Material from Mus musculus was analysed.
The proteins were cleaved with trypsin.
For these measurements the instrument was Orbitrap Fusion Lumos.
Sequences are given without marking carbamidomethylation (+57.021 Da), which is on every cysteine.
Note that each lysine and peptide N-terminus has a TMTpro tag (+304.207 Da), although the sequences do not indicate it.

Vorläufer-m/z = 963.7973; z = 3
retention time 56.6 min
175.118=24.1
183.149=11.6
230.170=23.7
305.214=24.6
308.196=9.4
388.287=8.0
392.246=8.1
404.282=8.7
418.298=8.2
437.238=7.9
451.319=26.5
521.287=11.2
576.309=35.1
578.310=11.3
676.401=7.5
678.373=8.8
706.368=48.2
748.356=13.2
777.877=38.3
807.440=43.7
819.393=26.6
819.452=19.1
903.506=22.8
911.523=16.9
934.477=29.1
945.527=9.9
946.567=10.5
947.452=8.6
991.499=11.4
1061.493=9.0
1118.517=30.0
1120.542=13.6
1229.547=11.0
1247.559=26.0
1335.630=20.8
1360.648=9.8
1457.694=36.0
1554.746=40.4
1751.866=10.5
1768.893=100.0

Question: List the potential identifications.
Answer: SEGQLN(+0.98)GETNPPIEGNQAGDTAASAR (0.99)

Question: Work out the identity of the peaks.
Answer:
- y1, 175.118
- whole tag, 305.214
- int. PPI, 308.196
- b1, 392.246
- int. PPIE, 437.238
- b2, 521.287
- y6, 576.309
- b3, 578.310
- a4, 678.373
- b4, 706.368
- y8, 748.356
- y16²⁺, 777.877
- y9, 819.393
- b5, 819.452
- b6, 934.477
- y10, 947.452
- b7, 991.499
- y11, 1061.493
- y12, 1118.517
- b8, 1120.542
- y13-H2O, 1229.547
- y13, 1247.559
- b10, 1335.630
- y14, 1360.648
- y15, 1457.694
- y16, 1554.746

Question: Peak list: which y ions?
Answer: y1, y6, y8, y9, y10, y11, y12, y13, y14, y15 and y16.